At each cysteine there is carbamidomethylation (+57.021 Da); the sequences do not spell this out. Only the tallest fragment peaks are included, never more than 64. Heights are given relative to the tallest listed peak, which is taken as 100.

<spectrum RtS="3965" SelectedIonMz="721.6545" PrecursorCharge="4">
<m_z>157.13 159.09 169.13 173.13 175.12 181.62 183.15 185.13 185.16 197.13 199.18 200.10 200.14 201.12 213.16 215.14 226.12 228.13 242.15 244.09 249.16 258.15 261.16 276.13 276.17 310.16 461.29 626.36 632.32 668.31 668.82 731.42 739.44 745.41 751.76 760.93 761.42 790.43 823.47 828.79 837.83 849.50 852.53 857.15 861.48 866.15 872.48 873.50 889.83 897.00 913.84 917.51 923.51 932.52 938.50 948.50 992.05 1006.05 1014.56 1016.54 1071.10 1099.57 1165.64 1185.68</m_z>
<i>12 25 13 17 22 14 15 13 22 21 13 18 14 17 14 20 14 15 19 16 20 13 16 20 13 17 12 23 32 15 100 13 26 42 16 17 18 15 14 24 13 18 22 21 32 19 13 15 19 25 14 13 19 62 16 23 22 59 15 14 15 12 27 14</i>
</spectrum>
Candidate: AVRLADLLLQEERVDAAFKILEENK [very likely, 90%]
Formula: C128H215N35O40; Theoretical neutral mass: 2882.5866 Da; Share of listed intensity explained: 29%; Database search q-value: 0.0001; Measured neutral mass: 2882.589 Da; Residues the ladder does not order: A1-D6, L9-D15, L21-E23, N24-K25
Fragment matches: y(2) 261.16, b(6) 626.36, y(5) 632.32, b(7) 739.44, y(6) 745.41, b(8) 852.53, b(15)^2+ 861.48, y(7) 873.50, b(16)^2+ 897.00, b(17)-18^2+ 923.51, b(17)^2+ 932.52, b(18)^2+ 1006.05, y(17)^2+ 1016.54

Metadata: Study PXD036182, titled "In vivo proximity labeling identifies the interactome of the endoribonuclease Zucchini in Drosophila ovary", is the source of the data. The sample is from Drosophila melanogaster. Sample details: material: ovary; genotype: transgenic Zucchini-TurboID; treatment: bait: Zucchini-TurboID; extract: streptavidin-enriched biotinylated peptides. The sample was digested using trypsin. Run on Orbitrap Eclipse, fragmented with HCD.